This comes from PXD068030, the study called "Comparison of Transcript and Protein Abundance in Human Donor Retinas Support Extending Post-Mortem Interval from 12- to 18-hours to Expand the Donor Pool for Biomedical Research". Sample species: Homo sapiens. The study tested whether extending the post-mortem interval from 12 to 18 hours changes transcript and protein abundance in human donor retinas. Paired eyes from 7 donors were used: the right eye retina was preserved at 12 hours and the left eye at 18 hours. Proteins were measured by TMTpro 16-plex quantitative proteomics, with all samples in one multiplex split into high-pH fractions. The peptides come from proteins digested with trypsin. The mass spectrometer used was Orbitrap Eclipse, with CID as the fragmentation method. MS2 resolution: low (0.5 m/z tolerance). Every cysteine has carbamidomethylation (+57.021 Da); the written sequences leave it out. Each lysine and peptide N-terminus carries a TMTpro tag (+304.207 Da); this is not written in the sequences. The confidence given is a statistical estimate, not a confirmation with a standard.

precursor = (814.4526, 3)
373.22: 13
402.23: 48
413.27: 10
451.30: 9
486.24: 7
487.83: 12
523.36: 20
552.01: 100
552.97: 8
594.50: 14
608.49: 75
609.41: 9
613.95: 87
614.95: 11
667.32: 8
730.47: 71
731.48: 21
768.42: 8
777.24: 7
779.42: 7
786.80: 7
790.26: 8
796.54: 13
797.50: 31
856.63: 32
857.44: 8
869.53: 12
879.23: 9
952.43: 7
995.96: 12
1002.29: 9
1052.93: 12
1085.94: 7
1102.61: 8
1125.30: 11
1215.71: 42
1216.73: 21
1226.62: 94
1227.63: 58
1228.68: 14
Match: IAAGLPM[Oxidation]AGIPFLTTDLTYR
Confidence: 0.90
Chemical formula: C106[13C]7H182N24[15N]2O31S
Calculated mass: 2440.3361 Da
Explained intensity: 72%
Bonds covered: 10 of 19
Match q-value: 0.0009
Organism: Homo sapiens
Neutral mass: 2440.336 Da
Fragment matches: {"b9++": 552.01, "y10": 1226.62, "y10++": 613.95, "b10++": 608.49, "b5 or b12++": 730.47, "y10 M+1": 1227.63, "b10": 1215.71, "y15++": 856.63, "b10 M+1": 1216.73, "b8++": 523.36, "b7++": 487.83, "b18++": 1052.93, "y7": 869.53, "b19-H2O++": 1125.30, "b17++": 1002.29, "b15-H2O++": 879.23, "y5": 667.32, "y6": 768.42, "b9": 1102.61, "b13++": 786.80}